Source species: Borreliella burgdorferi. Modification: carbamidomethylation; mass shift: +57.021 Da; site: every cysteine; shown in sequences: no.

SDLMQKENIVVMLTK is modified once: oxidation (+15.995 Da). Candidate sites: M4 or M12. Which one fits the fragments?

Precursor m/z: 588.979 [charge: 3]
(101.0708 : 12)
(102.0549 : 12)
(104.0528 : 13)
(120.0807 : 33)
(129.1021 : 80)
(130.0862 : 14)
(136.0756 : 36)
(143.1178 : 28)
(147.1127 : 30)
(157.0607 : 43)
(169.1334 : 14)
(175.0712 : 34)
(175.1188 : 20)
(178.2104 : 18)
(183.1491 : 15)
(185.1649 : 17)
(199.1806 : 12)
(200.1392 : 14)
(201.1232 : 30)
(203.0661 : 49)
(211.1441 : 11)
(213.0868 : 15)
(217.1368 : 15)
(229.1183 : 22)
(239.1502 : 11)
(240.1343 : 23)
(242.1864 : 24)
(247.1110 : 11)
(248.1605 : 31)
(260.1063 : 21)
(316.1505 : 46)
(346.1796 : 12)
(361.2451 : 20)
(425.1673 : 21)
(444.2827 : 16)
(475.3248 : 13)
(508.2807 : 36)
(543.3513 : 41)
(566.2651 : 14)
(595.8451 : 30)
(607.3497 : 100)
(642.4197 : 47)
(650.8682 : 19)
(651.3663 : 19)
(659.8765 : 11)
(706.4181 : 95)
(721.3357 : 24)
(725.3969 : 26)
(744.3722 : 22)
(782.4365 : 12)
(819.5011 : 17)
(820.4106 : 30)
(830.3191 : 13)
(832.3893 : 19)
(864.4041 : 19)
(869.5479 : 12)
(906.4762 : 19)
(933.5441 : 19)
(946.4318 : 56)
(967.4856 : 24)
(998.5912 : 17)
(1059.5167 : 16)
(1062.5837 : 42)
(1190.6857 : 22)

M12 carries the modification: SDLMQKENIVVM[Oxidation]LTK. There is a fit between y5 at 607.3497, y6 at 706.4181 and b8 at 946.4318 and M12, and none between y5 at 607.3497, y6 at 706.4181 and b8 at 946.4318 and M4.

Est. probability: 99%
Fragment matches:
147.11	y1 +K
248.16	y2 +T
361.25	y3 +L
508.28	y4 +M[Oxidation]
607.35	y5 +V
706.42	y6 +V
819.50	y7 +I
933.54	y8 +N
1062.58	y9 +E
1190.69	y10 +K
595.85	y10²⁺
659.88	y11²⁺ +Q
725.40	y12²⁺ +M
203.07	b2 +SD
316.15	b3 +L
832.39	b7
946.43	b8 +N
1059.52	b9 +I
129.10	y1-H2O
130.09	y1-NH3
444.28	y4-CH4SO
543.35	y5-CH4SO
642.42	y6-CH4SO
869.55	y8-CH4SO
998.59	y9-CH4SO
650.87	y11-H2O²⁺
651.37	y11-NH3²⁺
175.07	a2
201.12	internal DL-CO
229.12	internal DL
247.11	internal VM[Oxidation]
260.11	internal MQ
346.18	internal VVM[Oxidation]
101.07	Imm-Q
102.05	Imm-E
104.05	Imm-M